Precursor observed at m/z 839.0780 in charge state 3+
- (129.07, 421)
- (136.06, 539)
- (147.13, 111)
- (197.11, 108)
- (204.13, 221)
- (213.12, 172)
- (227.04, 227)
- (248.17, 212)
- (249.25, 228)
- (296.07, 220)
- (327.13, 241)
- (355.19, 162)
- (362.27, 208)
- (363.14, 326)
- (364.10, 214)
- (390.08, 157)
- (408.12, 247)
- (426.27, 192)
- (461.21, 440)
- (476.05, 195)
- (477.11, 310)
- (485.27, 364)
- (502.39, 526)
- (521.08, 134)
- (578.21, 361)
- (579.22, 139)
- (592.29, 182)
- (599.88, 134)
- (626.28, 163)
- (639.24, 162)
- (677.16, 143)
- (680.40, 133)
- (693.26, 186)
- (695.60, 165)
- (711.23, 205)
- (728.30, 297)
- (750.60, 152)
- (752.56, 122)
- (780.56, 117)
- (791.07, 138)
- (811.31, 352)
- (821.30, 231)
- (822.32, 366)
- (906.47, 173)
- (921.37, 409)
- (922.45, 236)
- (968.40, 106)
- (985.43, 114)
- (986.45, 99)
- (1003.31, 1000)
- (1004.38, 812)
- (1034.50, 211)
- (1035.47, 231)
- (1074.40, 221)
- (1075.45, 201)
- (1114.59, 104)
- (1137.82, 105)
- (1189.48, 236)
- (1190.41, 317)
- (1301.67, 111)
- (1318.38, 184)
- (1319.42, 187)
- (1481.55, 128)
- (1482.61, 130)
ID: AAKEPEPVVLYEDAPDNVTSADGK [99%]
Modifications: none | Calculated monoisotopic mass: 2514.2126 Da | Mass error: -0.2 ppm | Observed mass: 2514.212 Da | Residues whose order the peaks leave open: A1-P5, D16-N17, A21-D22
Assigned peaks:
- (129.07, 421) [y1-H2O]
- (136.06, 539) [Imm-Y]
- (147.13, 111) [y1]
- (197.11, 108) [unknown]
- (204.13, 221) [y2]
- (213.12, 172) [unknown]
- (227.04, 227) [unknown]
- (248.17, 212) [unknown]
- (249.25, 228) [b5++]
- (296.07, 220) [unknown]
- (327.13, 241) [unknown]
- (355.19, 162) [unknown]
- (362.27, 208) [b7++]
- (363.14, 326) [unknown]
- (364.10, 214) [unknown]
- (390.08, 157) [y4]
- (408.12, 247) [unknown]
- (426.27, 192) [unknown]
- (461.21, 440) [b9++]
- (476.05, 195) [unknown]
- (477.11, 310) [y5]
- (485.27, 364) [unknown]
- (502.39, 526) [y10++]
- (521.08, 134) [unknown]
- (578.21, 361) [y6]
- (579.22, 139) [y6 isotope]
- (592.29, 182) [unknown]
- (599.88, 134) [unknown]
- (626.28, 163) [b6]
- (639.24, 162) [unknown]
- (677.16, 143) [y7]
- (680.40, 133) [unknown]
- (693.26, 186) [unknown]
- (695.60, 165) [unknown]
- (711.23, 205) [unknown]
- (728.30, 297) [unknown]
- (750.60, 152) [unknown]
- (752.56, 122) [unknown]
- (780.56, 117) [unknown]
- (791.07, 138) [unknown]
- (811.31, 352) [unknown]
- (821.30, 231) [unknown]
- (822.32, 366) [b8]
- (906.47, 173) [y9]
- (921.37, 409) [b9]
- (922.45, 236) [b9 isotope]
- (968.40, 106) [unknown]
- (985.43, 114) [y10-H2O]
- (986.45, 99) [unknown]
- (1003.31, 1000) [y10]
- (1004.38, 812) [y10 isotope]
- (1034.50, 211) [b10]
- (1035.47, 231) [unknown]
- (1074.40, 221) [y11]
- (1075.45, 201) [unknown]
- (1114.59, 104) [unknown]
- (1137.82, 105) [unknown]
- (1189.48, 236) [y12]
- (1190.41, 317) [unknown]
- (1301.67, 111) [unknown]
- (1318.38, 184) [y13]
- (1319.42, 187) [y13 isotope]
- (1481.55, 128) [y14]
- (1482.61, 130) [y14 isotope]

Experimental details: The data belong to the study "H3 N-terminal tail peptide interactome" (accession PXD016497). Organism: Xenopus laevis. The sample: material: egg extract; extract: biotinylated H3.3 N-terminal tail peptide pull-down, streptavidin beads. Peptides were produced with trypsin as the protease. Which instrument and fragmentation? Orbitrap Fusion and HCD. The fragment scans are low resolution (about ±0.5 m/z).